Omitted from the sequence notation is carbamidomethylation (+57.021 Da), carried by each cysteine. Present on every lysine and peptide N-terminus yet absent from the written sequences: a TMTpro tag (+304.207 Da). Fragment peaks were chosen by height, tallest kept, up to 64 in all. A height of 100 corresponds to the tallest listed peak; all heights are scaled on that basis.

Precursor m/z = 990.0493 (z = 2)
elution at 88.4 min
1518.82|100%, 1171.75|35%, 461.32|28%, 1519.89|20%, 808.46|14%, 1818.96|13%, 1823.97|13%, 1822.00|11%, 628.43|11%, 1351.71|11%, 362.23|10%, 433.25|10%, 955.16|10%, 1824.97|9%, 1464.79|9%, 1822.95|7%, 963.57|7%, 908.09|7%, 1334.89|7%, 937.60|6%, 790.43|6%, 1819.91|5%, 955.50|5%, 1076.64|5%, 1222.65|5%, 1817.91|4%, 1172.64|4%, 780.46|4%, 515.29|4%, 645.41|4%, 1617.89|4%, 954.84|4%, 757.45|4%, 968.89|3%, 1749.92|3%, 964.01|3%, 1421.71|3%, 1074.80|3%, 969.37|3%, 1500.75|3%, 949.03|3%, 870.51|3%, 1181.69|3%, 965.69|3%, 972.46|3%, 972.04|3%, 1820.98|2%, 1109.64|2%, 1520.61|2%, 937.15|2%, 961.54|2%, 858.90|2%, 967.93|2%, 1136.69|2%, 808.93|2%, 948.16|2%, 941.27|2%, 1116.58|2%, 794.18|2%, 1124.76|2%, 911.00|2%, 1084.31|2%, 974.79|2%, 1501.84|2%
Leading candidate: GVPSYPGFIELPSGVR - 99%
Error: -0.4 ppm; Share of listed intensity explained: 62%; Bonds covered: 9 of 15; Protein's organism: Streptomyces formicae; Order not fixed by the main ion series: P6-F8, P12-R16
Peak annotations:
- 1518.82: y14
- 1171.75: y11
- 461.32: b2
- 1519.89: y14 iso1
- 808.46: b5
- 628.43: y6
- 1351.71: b10
- 362.23: b1
- 433.25: a2
- 1464.79: b11
- 790.43: b5-H2O
- 1222.65: b9
- 1172.64: y11 iso1
- 780.46: a5
- 515.29: y5
- 645.41: b4
- 1617.89: y15
- 757.45: y7
- 1421.71: y13
- 1500.75: y14-H2O
- 870.51: y8
- 1109.64: b8

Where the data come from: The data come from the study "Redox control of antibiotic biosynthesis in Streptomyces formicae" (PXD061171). The origin of the sample is Streptomyces formicae. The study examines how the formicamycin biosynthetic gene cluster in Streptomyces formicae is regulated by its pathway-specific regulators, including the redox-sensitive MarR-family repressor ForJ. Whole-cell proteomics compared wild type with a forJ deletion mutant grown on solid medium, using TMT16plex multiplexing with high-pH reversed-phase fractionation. The sample: material: whole-cell biomass; medium: SFM agar; time: 5 days growth. The protein sample was treated with trypsin for digestion. The instrument in this experiment was Orbitrap Eclipse; ions were fragmented by CID. Fragments were measured at unit resolution, so match them within 0.5 m/z.